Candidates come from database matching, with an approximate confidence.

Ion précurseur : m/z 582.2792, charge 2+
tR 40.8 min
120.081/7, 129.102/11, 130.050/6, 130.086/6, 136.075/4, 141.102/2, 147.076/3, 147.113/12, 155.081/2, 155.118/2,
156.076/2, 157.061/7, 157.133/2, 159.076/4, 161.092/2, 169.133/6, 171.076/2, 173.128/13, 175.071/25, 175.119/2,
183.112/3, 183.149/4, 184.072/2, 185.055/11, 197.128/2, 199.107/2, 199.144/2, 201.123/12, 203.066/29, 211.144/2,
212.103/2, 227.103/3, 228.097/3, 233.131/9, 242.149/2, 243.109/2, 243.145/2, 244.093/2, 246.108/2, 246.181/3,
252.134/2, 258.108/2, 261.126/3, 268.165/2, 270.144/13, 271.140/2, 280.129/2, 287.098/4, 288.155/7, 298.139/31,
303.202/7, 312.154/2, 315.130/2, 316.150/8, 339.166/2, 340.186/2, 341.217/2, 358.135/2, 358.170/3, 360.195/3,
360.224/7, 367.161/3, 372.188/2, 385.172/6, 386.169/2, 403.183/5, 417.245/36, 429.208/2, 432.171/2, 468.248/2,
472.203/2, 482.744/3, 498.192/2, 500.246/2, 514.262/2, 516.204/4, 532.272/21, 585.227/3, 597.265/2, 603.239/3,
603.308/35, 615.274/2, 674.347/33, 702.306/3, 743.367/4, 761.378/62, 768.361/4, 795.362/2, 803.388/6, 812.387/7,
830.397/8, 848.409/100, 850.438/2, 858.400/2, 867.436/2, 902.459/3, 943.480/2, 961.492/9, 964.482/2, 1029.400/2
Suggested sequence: DSLSSAADGGGVK
Conf.: 99%
Chemical formula: C46H78N14O21 | Monoisotopic mass: 1162.5466 Da | Error: -2.4 ppm | Explained intensity: 74% | Organism: Marchantia polymorpha | Neutral mass: 1162.544 Da | Residues whose order the peaks leave open: D1-S2
Fragment ions: y1 (147.11), y2 (246.18), y3 (303.20), y4 (360.22), y5 (417.25), y6 (532.27), y7 (603.31), y8 (674.35), y9 (761.38), y10 (848.41), y11 (961.49), b2 (203.07), b3 (316.15), b4 (403.18), y1-H2O (129.10), y1-NH3 (130.09), y6-H2O (514.26), y9-H2O (743.37), y9-H2O 2+ (372.19), y10-H2O (830.40), y11-H2O (943.48), b2-H2O (185.06), b3-H2O (298.14), b4-H2O (385.17), b5-H2O (472.20), a2 (175.07), a3 (288.16), internal SA (159.08), internal SL-CO (173.13), internal SL-H2O (183.11), internal SL (201.12), internal SSA-H2O (228.10), internal ADG (244.09), internal SSA (246.11), internal AAD (258.11), internal GGGV (271.14), internal DGGG (287.10), internal AADG (315.13)

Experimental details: Sampled organism(s): Marchantia polymorpha. The digestion used trypsin. How were the spectra acquired? On Orbitrap Exploris 480, using HCD.